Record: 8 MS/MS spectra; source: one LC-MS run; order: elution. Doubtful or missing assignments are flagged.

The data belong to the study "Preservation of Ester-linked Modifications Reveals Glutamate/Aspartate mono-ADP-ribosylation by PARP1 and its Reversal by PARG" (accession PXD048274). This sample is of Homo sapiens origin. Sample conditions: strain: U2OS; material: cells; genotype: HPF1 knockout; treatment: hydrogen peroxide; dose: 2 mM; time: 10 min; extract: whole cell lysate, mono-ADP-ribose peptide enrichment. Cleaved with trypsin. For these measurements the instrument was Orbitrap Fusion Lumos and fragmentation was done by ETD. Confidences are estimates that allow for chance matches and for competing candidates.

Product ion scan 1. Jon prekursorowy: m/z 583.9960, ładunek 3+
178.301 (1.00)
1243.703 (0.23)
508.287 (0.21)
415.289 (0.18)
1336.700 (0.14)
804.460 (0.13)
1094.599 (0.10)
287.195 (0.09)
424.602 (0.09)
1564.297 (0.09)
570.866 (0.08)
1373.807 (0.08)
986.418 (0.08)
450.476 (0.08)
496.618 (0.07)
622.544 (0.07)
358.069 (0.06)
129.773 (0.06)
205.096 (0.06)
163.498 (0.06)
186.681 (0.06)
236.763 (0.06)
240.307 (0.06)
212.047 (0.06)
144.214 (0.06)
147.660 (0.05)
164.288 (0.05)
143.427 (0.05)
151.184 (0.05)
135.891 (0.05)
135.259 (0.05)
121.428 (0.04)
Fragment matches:
ion	m/z
z10	1243.703
c4	508.287
z3	415.289
c11	1336.700
z6	804.460
c9	1094.599
z2	287.195
Candidates, best first:
* AYQKQPTIFQNKKR, good, 90%
Calculated monoisotopic mass: 1748.9686 Da | Protein match: Small ribosomal subunit protein uS17 (RPS11, P62280)

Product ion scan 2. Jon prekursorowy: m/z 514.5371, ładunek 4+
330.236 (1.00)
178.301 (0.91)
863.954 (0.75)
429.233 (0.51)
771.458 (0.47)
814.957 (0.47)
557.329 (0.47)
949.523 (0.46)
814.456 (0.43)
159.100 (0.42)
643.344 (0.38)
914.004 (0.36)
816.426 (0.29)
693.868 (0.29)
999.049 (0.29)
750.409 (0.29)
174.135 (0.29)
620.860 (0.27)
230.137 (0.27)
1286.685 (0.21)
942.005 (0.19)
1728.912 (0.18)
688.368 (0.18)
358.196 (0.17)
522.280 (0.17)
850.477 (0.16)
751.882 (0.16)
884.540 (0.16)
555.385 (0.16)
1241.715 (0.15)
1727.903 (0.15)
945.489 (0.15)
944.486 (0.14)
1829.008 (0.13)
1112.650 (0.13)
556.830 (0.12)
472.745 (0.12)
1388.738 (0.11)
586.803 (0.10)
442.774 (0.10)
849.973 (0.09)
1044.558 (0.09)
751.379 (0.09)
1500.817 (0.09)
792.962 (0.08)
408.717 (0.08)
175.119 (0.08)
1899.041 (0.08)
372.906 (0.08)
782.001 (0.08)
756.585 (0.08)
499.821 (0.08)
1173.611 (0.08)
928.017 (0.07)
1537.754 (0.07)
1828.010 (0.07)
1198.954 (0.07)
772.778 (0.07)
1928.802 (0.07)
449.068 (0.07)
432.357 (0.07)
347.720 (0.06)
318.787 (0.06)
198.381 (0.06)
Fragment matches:
ion	m/z
c2	330.236
z15(2+)	863.954
z4	429.233
c6	771.458
c13(2+) M+1	814.957
z5	557.329
c16(2+)	949.523
c13(2+)	814.456
z1	159.100
z11(2+)	643.344
c15(2+)	914.004
z7	816.426
z12(2+)	693.868
c12(2+)	750.409
c1	174.135
c10(2+)	620.860
z2	230.137
z11+1	1286.685
z16(2+)	942.005
z15+1 M+1	1728.912
z6	688.368
z3	358.196
z9(2+)	522.280
c14(2+) M+1	850.477
z13(2+) M+1	751.882
c7	884.540
c4	555.385
z15+1	1727.903
z8+1	945.489
z8	944.486
c9	1112.650
c9(2+)	556.830
z8(2+)	472.745
z10(2+)	586.803
c7(2+)	442.774
c14(2+)	849.973
z9+1	1044.558
z13(2+)	751.379
z7(2+)	408.717
y1	175.119
z10+1	1173.611
Candidates, best first:
* RRKPDTIEVQQMKAQAR, firm, 99%
Calculated monoisotopic mass: 2054.1167 Da

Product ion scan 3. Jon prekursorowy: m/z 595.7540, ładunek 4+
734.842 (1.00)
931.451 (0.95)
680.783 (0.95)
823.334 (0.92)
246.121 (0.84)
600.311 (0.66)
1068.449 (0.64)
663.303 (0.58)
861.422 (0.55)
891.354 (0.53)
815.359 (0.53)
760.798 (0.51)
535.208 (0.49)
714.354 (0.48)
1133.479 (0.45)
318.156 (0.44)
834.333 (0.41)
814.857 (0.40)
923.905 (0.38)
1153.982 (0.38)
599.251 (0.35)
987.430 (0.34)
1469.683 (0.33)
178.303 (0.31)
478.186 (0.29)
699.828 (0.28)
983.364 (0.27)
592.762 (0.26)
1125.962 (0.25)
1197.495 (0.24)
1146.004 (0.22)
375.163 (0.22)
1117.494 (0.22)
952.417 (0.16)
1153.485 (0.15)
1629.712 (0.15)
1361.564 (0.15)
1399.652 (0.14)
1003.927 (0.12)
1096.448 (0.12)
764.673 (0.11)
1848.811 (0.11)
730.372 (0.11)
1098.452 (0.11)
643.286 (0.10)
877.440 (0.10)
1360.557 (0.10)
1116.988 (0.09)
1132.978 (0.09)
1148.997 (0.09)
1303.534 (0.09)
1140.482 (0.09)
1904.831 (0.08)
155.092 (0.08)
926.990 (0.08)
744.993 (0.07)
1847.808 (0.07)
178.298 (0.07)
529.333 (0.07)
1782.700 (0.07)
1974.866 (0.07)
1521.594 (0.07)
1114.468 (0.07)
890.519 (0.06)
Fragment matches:
ion	m/z
c10(2+)	680.783
c6	823.334
z2	246.121
z5	600.311
c16(2+)	1068.449
c5	663.303
z7	861.422
c13(2+)	891.354
c11(2+)	760.798
c4	535.208
z6	714.354
c2	318.156
c12(2+)	834.333
z14(2+)	923.905
c9(2+)	599.251
c3	478.186
z11(2+)	699.828
c7	983.364
z9(2+)	592.762
c17(2+)	1125.962
c9	1197.495
z3	375.163
z15(2+)	952.417
c10 M+1	1361.564
z11+1	1399.652
c15(2+)	1003.927
c8	1096.448
z14+1 M+1	1848.811
y6	730.372
z10(2+)	643.286
y7	877.440
c10	1360.557
z15+1	1904.831
c1	155.092
z14+1	1847.808
Candidates, best first:
* HYC[Carbamidomethyl]GKC[Carbamidomethyl]C[Carbamidomethyl]LTYC[Carbamidomethyl]FNKPEDK, firm, 99%
Calculated monoisotopic mass: 2378.9905 Da | Protein match: Ubiquitin-ribosomal protein eS31 fusion protein (RPS27A, P62979)

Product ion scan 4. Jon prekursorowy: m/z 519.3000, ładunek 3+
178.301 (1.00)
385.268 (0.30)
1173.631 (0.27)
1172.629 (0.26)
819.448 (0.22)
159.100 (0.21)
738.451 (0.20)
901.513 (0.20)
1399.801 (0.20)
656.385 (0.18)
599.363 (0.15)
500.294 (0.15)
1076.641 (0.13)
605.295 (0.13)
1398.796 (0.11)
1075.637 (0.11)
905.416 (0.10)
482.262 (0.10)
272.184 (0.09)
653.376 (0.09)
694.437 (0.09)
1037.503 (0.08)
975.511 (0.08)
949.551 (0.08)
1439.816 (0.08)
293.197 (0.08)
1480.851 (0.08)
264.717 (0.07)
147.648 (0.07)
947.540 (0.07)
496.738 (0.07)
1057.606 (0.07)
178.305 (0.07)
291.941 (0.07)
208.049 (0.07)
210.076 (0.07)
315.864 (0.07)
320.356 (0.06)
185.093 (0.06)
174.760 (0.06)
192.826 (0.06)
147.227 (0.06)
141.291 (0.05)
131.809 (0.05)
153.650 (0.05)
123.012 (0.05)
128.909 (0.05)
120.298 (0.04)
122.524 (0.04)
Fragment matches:
ion	m/z
z3	385.268
c10 M+1	1173.631
c10	1172.629
z7	819.448
z1	159.100
c6	738.451
c7	901.513
z6	656.385
z5	599.363
z4	500.294
z9+1	1076.641
c12	1398.796
z9	1075.637
c4	482.262
z2	272.184
z12+1	1439.816
z8	947.540
c9	1057.606
Candidates, best first:
* TLYSKKYGVDLIR, firm, 99%
Calculated monoisotopic mass: 1554.8770 Da | Protein match: WD repeat-containing protein 82 (WDR82, Q6UXN9)

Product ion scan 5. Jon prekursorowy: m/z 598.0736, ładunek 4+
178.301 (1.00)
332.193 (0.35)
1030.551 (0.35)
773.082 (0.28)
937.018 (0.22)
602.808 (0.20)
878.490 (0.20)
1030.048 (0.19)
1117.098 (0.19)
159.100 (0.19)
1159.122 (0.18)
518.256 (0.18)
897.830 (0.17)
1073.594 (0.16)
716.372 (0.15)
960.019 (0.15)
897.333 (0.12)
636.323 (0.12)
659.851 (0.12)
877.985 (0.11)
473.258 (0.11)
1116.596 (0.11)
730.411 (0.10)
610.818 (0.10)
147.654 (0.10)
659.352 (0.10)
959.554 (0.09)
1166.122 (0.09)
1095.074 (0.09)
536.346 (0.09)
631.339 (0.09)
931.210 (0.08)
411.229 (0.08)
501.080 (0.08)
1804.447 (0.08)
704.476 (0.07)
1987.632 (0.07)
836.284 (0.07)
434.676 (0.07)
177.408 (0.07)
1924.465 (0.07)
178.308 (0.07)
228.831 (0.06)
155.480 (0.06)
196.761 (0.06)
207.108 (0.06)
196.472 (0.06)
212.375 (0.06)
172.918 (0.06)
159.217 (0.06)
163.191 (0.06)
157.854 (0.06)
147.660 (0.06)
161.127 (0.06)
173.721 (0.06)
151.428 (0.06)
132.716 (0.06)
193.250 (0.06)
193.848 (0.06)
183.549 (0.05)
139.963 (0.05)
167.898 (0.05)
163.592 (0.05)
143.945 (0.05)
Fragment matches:
ion	m/z
c3	332.193
z19(2+) M+1	1030.551
z17(2+)	937.018
z11(2+)	602.808
c17(2+) M+1	878.490
z19(2+)	1030.048
c21(2+) M+1	1117.098
z1	159.100
c5	518.256
c10	1073.594
z13(2+)	716.372
z5	636.323
z12(2+) M+1	659.851
c17(2+)	877.985
z4	473.258
c21(2+)	1116.596
c7	730.411
z12(2+)	659.352
c9	959.554
c6	631.339
Candidates, best first:
* GKEDALVTKNLVPGESVYGEKR, good, 90%
Calculated monoisotopic mass: 2388.2649 Da | Protein match: rRNA 2'-O-methyltransferase fibrillarin (FBL, P22087)

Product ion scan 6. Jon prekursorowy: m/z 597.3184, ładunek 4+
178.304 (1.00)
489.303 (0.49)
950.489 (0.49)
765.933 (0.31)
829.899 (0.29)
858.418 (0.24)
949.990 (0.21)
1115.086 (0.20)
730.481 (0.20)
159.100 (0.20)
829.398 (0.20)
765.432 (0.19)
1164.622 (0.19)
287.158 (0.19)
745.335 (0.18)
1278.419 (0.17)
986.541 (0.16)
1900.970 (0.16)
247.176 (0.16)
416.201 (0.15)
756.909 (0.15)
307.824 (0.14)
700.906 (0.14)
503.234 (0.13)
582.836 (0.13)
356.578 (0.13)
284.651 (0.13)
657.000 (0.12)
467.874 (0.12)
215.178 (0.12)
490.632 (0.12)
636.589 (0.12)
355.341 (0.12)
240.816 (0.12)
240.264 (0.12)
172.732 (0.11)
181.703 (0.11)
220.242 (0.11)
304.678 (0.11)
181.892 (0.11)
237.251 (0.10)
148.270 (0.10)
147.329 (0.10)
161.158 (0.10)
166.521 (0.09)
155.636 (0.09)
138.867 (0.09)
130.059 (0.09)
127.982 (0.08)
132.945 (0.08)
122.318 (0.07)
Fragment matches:
ion	m/z
c4	489.303
c13(2+) M+1	765.933
z15(2+) M+1	829.899
z8	858.418
z17(2+)	949.990
c20(2+)	1115.086
c6	730.481
z1	159.100
z15(2+)	829.398
c13(2+)	765.432
z2	287.158
z7	745.335
c18(2+)	986.541
c2	247.176
z3	416.201
c12(2+)	700.906
z4	503.234
Candidates, best first:
* TKLELKAKDLQDELAGNSEQR, firm, 99%
Calculated monoisotopic mass: 2385.2500 Da | Protein match: Structural maintenance of chromosomes protein 3 (SMC3, Q9UQE7)

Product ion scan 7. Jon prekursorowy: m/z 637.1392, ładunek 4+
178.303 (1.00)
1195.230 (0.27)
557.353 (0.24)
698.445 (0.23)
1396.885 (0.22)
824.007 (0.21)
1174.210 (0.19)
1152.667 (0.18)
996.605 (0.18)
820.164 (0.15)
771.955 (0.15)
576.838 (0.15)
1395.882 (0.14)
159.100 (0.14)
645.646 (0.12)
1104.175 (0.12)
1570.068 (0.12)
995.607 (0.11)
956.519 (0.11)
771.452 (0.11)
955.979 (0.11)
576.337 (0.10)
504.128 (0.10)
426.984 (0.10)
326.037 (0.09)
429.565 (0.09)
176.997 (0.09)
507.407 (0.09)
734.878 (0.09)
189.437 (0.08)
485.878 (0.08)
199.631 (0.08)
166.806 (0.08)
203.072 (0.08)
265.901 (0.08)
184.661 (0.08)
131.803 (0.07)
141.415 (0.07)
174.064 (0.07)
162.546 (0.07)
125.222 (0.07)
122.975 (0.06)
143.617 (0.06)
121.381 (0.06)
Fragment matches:
ion	m/z
z5	557.353
c13(2+)	698.445
c13 M+1	1396.885
c16(2+)	824.007
z12+1	1152.667
z24(3+)	820.164
c13	1395.882
z1	159.100
c20(2+)	995.607
z12(2+)	576.337
Candidates, best first:
* AIGVKPPRGILLYGPPGTGKTLIAR, tentative, 60%

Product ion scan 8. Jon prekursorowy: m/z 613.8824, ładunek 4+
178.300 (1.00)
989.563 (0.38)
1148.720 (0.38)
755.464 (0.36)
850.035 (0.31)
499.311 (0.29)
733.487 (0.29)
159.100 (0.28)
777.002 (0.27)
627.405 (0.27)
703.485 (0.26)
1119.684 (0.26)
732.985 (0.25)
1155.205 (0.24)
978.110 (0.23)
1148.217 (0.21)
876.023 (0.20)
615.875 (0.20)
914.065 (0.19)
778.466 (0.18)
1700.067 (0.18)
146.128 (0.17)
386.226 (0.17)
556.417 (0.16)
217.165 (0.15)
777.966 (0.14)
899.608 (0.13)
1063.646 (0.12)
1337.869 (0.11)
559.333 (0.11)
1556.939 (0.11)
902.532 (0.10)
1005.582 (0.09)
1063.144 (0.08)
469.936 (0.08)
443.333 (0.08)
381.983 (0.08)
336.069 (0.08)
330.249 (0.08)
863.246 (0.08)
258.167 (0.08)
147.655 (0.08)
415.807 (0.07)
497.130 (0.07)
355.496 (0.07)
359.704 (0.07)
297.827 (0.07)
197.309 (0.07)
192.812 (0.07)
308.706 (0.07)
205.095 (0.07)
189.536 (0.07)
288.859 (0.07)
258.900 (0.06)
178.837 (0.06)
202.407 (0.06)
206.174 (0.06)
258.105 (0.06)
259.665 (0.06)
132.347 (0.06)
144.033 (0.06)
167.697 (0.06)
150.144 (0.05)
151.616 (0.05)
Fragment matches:
ion	m/z
z8	989.563
c20(2+) M+1	1148.720
z6	755.464
c15(2+)	850.035
z4	499.311
c13(2+) M+1	733.487
z1	159.100
z5	627.405
c6	703.485
c13(2+)	732.985
c17(2+)	978.110
c20(2+)	1148.217
z15(2+)	876.023
z10(2+)	615.875
c16(2+)	914.065
z13(2+) M+1	778.466
c1	146.128
z3	386.226
c5	556.417
c2	217.165
z13(2+)	777.966
c8	899.608
z9(2+)	559.333
z7	902.532
y8	1005.582
c4	443.333
c3	330.249
z2	258.167
Candidates, best first:
* KAIIIFVPVPQLKSFQKIQVR, firm, 99%
Calculated monoisotopic mass: 2451.5094 Da | Protein match: Small ribosomal subunit protein eS7 (RPS7, P62081)